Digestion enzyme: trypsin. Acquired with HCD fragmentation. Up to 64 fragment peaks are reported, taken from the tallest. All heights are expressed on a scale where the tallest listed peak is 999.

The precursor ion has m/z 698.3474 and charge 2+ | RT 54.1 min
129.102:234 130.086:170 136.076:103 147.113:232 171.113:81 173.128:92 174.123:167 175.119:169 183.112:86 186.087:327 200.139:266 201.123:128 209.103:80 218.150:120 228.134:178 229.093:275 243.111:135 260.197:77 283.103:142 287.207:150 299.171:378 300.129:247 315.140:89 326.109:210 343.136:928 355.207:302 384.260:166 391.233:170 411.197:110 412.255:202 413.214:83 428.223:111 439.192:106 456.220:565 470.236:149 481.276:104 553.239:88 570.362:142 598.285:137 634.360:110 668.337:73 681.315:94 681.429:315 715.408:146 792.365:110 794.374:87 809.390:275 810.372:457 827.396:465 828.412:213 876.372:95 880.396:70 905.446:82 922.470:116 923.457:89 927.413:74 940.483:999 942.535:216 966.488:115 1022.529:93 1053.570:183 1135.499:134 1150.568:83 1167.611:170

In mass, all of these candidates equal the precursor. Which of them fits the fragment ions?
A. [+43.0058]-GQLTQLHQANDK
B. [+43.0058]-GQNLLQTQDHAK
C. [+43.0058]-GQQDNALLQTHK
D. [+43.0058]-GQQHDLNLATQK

The answer is B. Matching b and y ions: 4 for A, 11 for B, 3 for C and 3 for D.

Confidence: 0.99
Peaks accounted for: 129.102 is y1-H2O; 130.086 is y1-NH3; 147.113 is y1; 200.139 is y2-H2O; 201.123 is y2-NH3; 209.103 is internal HA; 218.150 is y2; 228.134 is internal NL; 229.093 is b2; 243.111 is internal QN; 315.140 is a3; 326.109 is b3-NH3; 343.136 is b3; 355.207 is y3; 428.223 is a4; 439.192 is b4-NH3; 456.220 is b4; 470.236 is y4; 809.390 is y7-H2O; 810.372 is y7-NH3; 827.396 is y7; 922.470 is y8-H2O; 923.457 is y8-NH3; 940.483 is y8; 1053.570 is y9; 1167.611 is y10